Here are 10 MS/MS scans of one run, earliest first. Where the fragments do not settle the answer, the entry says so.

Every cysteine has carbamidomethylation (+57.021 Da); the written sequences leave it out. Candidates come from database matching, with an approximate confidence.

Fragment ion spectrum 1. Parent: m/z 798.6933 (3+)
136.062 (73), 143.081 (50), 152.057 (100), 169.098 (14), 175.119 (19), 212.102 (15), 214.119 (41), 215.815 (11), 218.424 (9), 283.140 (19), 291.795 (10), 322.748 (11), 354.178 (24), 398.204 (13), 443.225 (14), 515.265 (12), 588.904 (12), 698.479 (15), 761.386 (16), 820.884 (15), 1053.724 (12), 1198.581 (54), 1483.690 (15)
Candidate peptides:
#1 AAAASAAAASAASGS(+79.97)PGPGEGSAGGEKR 60%
#2 AAAASAAAASAAS(+79.97)GSPGPGEGSAGGEKR 15%
#3 AAAASAAAAS(+79.97)AASGSPGPGEGSAGGEKR 15%
The doubt is over which residue is modified.
Protein match: Transcription intermediary factor 1-beta (TRIM28, Q13263); Measured neutral mass: 2393.058 Da
Assignments for the first candidate: 143.081 -> b(2), 175.119 -> y(1), 212.102 -> internal GPG, 214.119 -> b(3), 354.178 -> b(5)-H2O, 443.225 -> b(6), 761.386 -> y(8), 820.884 -> y(19)-H3PO4²⁺, 1198.581 -> y(13)

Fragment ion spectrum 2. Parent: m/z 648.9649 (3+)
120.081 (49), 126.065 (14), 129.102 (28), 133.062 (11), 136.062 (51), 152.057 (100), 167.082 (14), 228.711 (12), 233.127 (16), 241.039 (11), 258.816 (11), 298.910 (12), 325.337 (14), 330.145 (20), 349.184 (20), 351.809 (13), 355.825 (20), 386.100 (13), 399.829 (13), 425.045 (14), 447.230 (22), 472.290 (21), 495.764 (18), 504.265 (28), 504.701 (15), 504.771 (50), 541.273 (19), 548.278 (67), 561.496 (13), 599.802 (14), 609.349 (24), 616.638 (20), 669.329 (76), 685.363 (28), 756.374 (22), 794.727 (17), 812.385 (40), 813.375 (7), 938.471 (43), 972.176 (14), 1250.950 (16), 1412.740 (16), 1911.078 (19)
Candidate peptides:
#1 SRPEAQSLS(+79.97)PYTTSANR 95%
Formula: C77H126N25O32P; Error: -0.5 ppm; Cleavages seen: 6 of 16; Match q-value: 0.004; Protein match: Metastasis-associated protein MTA2 (MTA2, O94776); Measured neutral mass: 1943.873 Da
Assignments: 447.230 -> y(4), 541.273 -> b(5), 548.278 -> y(5), 599.802 -> b(11)-H3PO4²⁺, 669.329 -> b(6), 756.374 -> b(7), 812.385 -> y(7), 938.471 -> b(9)-H3PO4

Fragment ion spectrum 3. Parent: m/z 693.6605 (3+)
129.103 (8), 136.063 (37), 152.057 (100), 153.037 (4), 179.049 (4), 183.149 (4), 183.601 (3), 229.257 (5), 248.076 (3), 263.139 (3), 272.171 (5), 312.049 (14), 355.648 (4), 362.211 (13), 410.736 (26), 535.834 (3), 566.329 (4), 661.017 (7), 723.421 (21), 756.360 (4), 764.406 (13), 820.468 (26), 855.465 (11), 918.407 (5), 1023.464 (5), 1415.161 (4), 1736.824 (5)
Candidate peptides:
#1 S(+79.97)NGSLHTLACHPPLSPGPR selected as M+1 35%
#2 SNGS(+79.97)LHTLACHPPLSPGPR selected as M+1 15%
#3 SNGSLHT(+79.97)LACHPPLSPGPR selected as M+1 10%
The doubt is over which residue is modified.
Measured neutral mass: 2077.960 Da (M+1 peak)
Assignments for the first candidate: 272.171 -> y(2), 362.211 -> y(7)²⁺, 410.736 -> y(8)²⁺, 723.421 -> y(7), 820.468 -> y(8), 1023.464 -> b(10)-H3PO4

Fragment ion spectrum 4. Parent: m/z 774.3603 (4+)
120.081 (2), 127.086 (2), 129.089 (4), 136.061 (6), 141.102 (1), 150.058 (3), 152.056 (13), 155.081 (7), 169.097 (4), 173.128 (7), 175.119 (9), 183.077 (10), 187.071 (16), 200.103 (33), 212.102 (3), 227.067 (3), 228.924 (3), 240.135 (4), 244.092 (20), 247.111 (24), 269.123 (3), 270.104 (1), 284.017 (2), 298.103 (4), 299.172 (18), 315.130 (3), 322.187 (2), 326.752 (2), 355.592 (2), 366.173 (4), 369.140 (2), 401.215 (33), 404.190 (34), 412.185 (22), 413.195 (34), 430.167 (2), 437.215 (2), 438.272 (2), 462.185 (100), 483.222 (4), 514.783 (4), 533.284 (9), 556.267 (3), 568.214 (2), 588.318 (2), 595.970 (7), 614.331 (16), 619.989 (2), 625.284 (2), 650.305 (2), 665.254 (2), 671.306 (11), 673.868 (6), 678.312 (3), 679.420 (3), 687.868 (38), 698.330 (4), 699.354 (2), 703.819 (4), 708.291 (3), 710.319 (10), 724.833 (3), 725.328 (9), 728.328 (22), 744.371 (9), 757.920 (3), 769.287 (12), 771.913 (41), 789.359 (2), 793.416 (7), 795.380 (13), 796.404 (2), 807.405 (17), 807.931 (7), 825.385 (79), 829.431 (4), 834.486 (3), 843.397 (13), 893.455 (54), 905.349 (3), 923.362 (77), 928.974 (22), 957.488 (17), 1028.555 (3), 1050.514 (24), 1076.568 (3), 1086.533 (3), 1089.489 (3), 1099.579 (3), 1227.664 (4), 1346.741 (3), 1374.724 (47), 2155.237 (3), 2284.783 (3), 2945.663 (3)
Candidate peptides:
#1 AQVLATIHGHAGAFPAAGDAGEGAPGGGSS(+79.97)PER selected as M+1 95%
Formula: C128H198N41O47P; Cleavages seen: 16 of 32; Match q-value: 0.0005; Protein match: Proline and serine-rich protein 2 (PROSER2, Q86WR7); Measured neutral mass: 3093.412 Da (M+1 peak)
Assignments: 120.081 -> F immonium, 127.086 -> internal PG-CO, 141.102 -> internal PA-CO, 155.081 -> internal PG, 169.097 -> internal PA, 175.119 -> y(1), 183.077 -> b(2)-NH3, 187.071 -> internal DA, 200.103 -> b(2), 212.102 -> internal PGG, 240.135 -> internal PAA, 244.092 -> internal AGD, 269.123 -> internal PGGG, 299.172 -> b(3), 315.130 -> internal AAGD, 401.215 -> y(3), 412.185 -> internal PAAGD, 413.195 -> y(9)-H3PO4²⁺, 462.185 -> y(9)²⁺, 483.222 -> internal PAAGDA, 514.783 -> b(10)²⁺, 568.214 -> y(4), 595.970 -> b(19)³⁺, 614.331 -> b(13)²⁺, 671.306 -> y(7)-H3PO4, 679.420 -> b(7)-H2O, 687.868 -> b(14)²⁺, 728.328 -> y(8)-H3PO4, 769.287 -> y(7), 771.913 -> b(16)²⁺, 825.385 -> y(9)-H3PO4, 834.486 -> b(8), 893.455 -> b(19)²⁺, 905.349 -> y(9)-H2O, 923.362 -> y(9), 928.974 -> b(20)²⁺, 957.488 -> b(21)²⁺, 1028.555 -> b(10), 1050.514 -> b(23)²⁺, 1227.664 -> b(13), 1346.741 -> a(14), 1374.724 -> b(14)

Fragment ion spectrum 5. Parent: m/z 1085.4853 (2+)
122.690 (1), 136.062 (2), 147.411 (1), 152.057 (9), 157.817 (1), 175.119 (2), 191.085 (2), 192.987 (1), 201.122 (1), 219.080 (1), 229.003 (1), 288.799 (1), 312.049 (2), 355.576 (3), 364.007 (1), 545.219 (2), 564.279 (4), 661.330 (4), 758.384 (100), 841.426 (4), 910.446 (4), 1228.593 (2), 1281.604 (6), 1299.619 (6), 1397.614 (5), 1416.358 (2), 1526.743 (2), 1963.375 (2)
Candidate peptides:
#1 LSMSQGAVANANST(+79.97)PPPYER 70%
#2 LSMSQGAVANANS(+79.97)TPPPYER 10%
#3 LSMS(+79.97)QGAVANANSTPPPYER 10%
The doubt is over which residue is modified.
Protein match: RNA-binding protein 14 (RBM14, Q96PK6); Measured neutral mass: 2168.956 Da
Assignments for the first candidate: 175.119 -> y(1), 191.085 -> internal SM-CO, 201.122 -> b(2), 219.080 -> internal SM, 564.279 -> y(4), 661.330 -> y(5), 758.384 -> y(6), 841.426 -> y(7)-H3PO4

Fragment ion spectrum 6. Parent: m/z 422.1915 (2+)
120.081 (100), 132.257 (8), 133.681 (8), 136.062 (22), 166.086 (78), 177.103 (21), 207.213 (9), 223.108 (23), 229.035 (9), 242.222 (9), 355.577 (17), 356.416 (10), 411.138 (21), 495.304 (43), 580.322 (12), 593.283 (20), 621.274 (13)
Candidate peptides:
#1 SRS(+79.97)PLGF 80%
#2 S(+79.97)RSPLGF 15%
The doubt is over which residue is modified.
Protein match: RNA-binding protein 12B (RBM12B, Q8IXT5); Measured neutral mass: 842.368 Da
Assignments for the first candidate: 120.081 -> F immonium, 166.086 -> y(1), 223.108 -> y(2), 411.138 -> b(3), 580.322 -> b(6)-H3PO4, 593.283 -> a(5), 621.274 -> b(5)

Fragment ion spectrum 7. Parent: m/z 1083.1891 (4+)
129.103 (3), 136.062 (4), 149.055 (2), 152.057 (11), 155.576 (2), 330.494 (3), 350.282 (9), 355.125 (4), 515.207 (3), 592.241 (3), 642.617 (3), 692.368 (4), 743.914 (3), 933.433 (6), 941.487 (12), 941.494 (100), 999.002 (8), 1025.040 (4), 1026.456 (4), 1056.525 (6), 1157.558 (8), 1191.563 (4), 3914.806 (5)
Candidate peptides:
#1 EENIKDS(+79.97)S(+79.97)GQEDETQSS(+79.97)NDDPSQSVASQDAQEIIRPR 15%
#2 EENIKDS(+79.97)S(+79.97)GQEDETQS(+79.97)SNDDPSQSVASQDAQEIIRPR 15%
#3 EENIKDS(+79.97)SGQEDET(+79.97)QSS(+79.97)NDDPSQSVASQDAQEIIRPR 5%
#4 EENIKDS(+79.97)SGQEDET(+79.97)QS(+79.97)SNDDPSQSVASQDAQEIIRPR 5%
The doubt is over which residue is modified.
Measured neutral mass: 4328.727 Da
Assignments for the first candidate: 355.125 -> b(3)-H2O, 692.368 -> y(12)²⁺, 941.494 -> y(17)²⁺, 999.002 -> y(18)²⁺, 1056.525 -> y(19)²⁺, 1191.563 -> y(22)-H3PO4²⁺

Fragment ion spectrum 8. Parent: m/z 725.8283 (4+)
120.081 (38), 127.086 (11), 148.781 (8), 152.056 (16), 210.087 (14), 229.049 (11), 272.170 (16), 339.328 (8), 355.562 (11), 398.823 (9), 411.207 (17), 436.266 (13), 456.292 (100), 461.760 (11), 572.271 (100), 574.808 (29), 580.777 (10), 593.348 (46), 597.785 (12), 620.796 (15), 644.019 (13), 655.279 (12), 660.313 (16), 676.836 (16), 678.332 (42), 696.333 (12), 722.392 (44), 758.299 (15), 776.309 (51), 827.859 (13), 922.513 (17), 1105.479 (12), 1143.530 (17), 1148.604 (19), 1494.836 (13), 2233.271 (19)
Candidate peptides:
#1 RGS(+79.97)QPST(+79.97)PRLS(+79.97)PTFPESIEHPLAR 70%
#2 RGS(+79.97)QPS(+79.97)TPRLS(+79.97)PTFPESIEHPLAR 10%
The doubt is over which residue is modified.
Measured neutral mass: 2899.284 Da
Assignments for the first candidate: 120.081 -> F immonium, 411.207 -> b(4)-H3PO4, 456.292 -> y(4), 461.760 -> y(8)²⁺, 572.271 -> internal PTFPE, 574.808 -> y(10)²⁺, 593.348 -> y(5), 655.279 -> b(11)-H3PO4²⁺, 722.392 -> y(6), 776.309 -> b(7)-H3PO4, 827.859 -> b(14)-H3PO4²⁺, 922.513 -> y(8), 1105.479 -> b(19)-H3PO4²⁺, 1148.604 -> y(10)

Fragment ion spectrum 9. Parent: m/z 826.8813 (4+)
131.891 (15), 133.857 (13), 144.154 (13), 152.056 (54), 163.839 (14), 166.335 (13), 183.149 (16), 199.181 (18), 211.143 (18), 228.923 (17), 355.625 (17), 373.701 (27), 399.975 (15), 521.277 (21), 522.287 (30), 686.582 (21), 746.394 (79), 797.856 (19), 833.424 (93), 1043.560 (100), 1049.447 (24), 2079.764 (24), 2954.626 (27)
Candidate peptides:
#1 LLGS(+79.97)SEDLSSDSESHLPEEPAPLSPQQAFR selected as M+1 10%
#2 LLGSS(+79.97)EDLSSDSESHLPEEPAPLSPQQAFR selected as M+1 10%
#3 LLGSSEDLS(+79.97)SDSESHLPEEPAPLSPQQAFR selected as M+1 10%
#4 LLGSSEDLSS(+79.97)DSESHLPEEPAPLSPQQAFR selected as M+1 10%
The doubt is over which residue is modified.
Measured neutral mass: 3303.496 Da (M+1 peak)
Assignments for the first candidate: 183.149 -> internal LP-CO, 199.181 -> a(2), 211.143 -> internal LP, 373.701 -> y(6)²⁺, 521.277 -> y(4), 522.287 -> y(9)²⁺, 746.394 -> y(6), 833.424 -> y(7), 1043.560 -> y(9)

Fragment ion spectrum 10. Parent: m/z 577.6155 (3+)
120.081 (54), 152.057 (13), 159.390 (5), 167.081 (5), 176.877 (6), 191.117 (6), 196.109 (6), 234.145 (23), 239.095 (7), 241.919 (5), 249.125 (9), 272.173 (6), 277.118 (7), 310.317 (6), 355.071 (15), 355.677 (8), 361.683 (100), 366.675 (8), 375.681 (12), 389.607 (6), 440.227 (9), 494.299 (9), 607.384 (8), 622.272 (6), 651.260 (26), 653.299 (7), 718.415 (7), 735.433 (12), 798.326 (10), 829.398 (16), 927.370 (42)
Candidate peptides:
#1 DRPASGS(+79.97)PFQLFLSK selected as M+1 85%
#2 DRPAS(+79.97)GSPFQLFLSK selected as M+1 15%
The doubt is over which residue is modified.
Formula: C75H117N20O25P; Cleavages seen: 4 of 14; Protein match: E3 ubiquitin-protein ligase UHRF1 (UHRF1, Q96T88); Measured neutral mass: 1729.825 Da (M+1 peak)
Assignments for the first candidate: 120.081 -> F immonium, 234.145 -> y(2), 375.681 -> b(8)-H3PO4²⁺, 440.227 -> b(4), 494.299 -> y(4), 607.384 -> y(5), 653.299 -> b(7)-H3PO4, 718.415 -> y(6)-NH3

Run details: The sample was prepared from Homo sapiens. The sample: strain: Nalm-6; material: leukaemia cells isolated from co-culture; health: acute lymphoblastic leukaemia; medium: RPMI 1640 with 10% FBS; extract: phosphopeptides (TiO2 enrichment). For digestion, trypsin was used. Note that the instrument was Q Exactive.